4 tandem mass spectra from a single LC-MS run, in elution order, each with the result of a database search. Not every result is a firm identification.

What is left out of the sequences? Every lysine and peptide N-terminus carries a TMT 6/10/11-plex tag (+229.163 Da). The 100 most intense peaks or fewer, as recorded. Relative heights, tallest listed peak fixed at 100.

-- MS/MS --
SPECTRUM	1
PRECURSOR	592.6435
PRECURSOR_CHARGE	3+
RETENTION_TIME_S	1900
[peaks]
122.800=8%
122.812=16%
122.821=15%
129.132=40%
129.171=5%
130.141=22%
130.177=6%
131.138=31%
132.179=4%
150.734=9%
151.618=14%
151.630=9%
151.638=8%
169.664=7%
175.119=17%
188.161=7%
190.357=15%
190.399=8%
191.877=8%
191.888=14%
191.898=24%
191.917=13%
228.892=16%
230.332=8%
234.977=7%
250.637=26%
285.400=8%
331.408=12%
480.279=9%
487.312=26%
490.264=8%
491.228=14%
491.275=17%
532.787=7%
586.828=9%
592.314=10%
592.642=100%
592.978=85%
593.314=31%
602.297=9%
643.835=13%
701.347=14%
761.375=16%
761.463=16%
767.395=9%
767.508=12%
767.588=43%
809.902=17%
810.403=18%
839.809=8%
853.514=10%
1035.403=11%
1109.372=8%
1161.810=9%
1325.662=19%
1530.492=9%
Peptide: DEQKPDDDTVR, probability 55%
Peak assignments: 129.132 [tag reporter], 130.141 [tag reporter], 131.138 [tag reporter], 175.119 [y1], 480.279 [b4^2], 490.264 [y4], 592.642 [prec^3], 592.978 [prec^3 13C], 593.314 [prec^3 13C2], 602.297 [b3], 643.835 [b7^2], 701.347 [b8^2]

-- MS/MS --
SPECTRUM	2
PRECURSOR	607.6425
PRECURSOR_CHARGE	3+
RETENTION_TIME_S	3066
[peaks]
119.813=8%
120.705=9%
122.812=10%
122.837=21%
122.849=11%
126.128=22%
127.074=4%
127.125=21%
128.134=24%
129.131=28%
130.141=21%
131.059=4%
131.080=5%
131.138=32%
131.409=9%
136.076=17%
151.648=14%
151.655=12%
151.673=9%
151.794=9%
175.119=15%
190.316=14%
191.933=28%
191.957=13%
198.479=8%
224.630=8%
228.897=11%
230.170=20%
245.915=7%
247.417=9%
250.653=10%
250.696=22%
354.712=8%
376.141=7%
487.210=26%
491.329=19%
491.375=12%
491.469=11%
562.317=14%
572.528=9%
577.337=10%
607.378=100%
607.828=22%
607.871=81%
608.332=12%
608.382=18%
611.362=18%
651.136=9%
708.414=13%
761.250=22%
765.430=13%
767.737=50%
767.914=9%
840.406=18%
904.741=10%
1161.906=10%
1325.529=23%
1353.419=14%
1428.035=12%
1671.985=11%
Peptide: unassigned

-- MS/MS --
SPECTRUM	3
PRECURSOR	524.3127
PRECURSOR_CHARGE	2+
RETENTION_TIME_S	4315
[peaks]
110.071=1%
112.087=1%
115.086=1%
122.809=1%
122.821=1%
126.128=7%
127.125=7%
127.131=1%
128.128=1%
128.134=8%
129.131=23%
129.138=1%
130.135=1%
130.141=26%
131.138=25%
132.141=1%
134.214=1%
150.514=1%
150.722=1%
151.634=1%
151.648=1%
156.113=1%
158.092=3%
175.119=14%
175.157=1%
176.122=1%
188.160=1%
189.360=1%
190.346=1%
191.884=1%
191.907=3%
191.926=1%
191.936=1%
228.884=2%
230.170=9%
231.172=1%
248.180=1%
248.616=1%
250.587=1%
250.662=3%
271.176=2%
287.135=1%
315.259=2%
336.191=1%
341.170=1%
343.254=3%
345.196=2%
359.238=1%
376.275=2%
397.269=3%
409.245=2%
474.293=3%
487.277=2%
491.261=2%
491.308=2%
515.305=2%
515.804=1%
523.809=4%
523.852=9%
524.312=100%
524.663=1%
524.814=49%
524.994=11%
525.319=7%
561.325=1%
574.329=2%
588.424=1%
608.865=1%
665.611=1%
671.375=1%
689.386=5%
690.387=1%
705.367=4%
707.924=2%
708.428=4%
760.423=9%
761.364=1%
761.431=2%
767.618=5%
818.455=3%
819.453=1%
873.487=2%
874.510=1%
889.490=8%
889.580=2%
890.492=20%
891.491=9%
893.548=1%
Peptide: LMSQALR, probability 98%
Calculated monoisotopic mass: 1046.6109 Da
Protein match: Protein RecA (recA, A0A7Y7UJG0)
Protein's organism: Lacticaseibacillus rhamnosus
Peak assignments: 112.087 [R-17 immonium], 126.128 [tag reporter], 127.125 [tag reporter], 127.131 [tag reporter], 128.128 [tag reporter], 128.134 [tag reporter], 129.131 [tag reporter], 129.138 [tag reporter], 130.135 [tag reporter], 130.141 [tag reporter], 131.138 [tag reporter], 132.141 [tag reporter 13C], 158.092 [y1-17], 175.119 [y1], 176.122 [y1 13C], 230.170 [whole tag], 231.172 [whole tag 13C], 271.176 [y2-17], 287.135 [SQA internal], 315.259 [a1], 343.254 [b1], 359.238 [y3], 474.293 [b2], 515.305 [prec-18^2], 515.804 [prec-18^2 13C], 524.312 [prec^2], 524.814 [prec^2 13C], 525.319 [prec^2 13C2], 561.325 [b3], 574.329 [y5], 671.375 [b4-18], 689.386 [b4], 690.387 [b4 13C], 705.367 [y6], 760.423 [b5], 761.431 [b5 13C]

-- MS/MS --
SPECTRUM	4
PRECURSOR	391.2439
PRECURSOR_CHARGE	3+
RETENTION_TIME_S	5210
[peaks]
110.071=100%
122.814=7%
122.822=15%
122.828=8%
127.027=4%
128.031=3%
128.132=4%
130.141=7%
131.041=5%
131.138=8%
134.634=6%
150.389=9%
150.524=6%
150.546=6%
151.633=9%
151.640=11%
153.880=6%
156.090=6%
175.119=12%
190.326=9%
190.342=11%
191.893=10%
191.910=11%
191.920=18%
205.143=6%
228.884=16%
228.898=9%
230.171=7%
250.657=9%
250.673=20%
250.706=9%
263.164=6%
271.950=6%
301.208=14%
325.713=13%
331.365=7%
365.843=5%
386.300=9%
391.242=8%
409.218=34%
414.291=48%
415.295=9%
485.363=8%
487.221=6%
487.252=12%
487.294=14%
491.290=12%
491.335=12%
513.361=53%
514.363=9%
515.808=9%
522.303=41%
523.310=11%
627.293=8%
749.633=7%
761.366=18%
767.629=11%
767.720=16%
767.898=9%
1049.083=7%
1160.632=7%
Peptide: AIVHLFSR, probability 85%
Calculated monoisotopic mass: 1170.7076 Da
Peak assignments: 110.071 [H immonium], 128.132 [tag reporter], 130.141 [tag reporter], 131.138 [tag reporter], 175.119 [y1], 230.171 [whole tag], 301.208 [b1], 325.713 [b4^2], 386.300 [a2], 391.242 [prec^3], 409.218 [y3], 414.291 [b2], 415.295 [b2 13C], 485.363 [a3], 513.361 [b3], 514.363 [b3 13C], 522.303 [y4], 523.310 [y4 13C]

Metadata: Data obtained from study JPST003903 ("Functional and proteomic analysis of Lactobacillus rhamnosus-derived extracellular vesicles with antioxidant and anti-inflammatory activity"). organism=Lacticaseibacillus rhamnosus. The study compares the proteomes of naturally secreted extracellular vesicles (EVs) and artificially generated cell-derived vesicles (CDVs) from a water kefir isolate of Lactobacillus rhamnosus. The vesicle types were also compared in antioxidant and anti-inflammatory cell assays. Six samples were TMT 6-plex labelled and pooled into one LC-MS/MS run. Vesicles lysed in 8 M urea, reduced with DTT, alkylated with iodoacetamide, trypsin digested, C18 desalted, TMT 6-plex labelled and pooled; nano-LC on PepMap C18 50 cm, 180 min gradient, Orbitrap Exploris 480. Recorded for this sample: strain: BS-Pro-8 (KCTC 15876BP); material: bacterial vesicles (extracellular vesicles and cell-derived vesicles, pooled); method: TMT 6-plex, nano-LC C18, Orbitrap Exploris 480; tmt channels: extracellular vesicles and cell-derived vesicles. Proteolysis: trypsin. Ion dissociation was performed by HCD.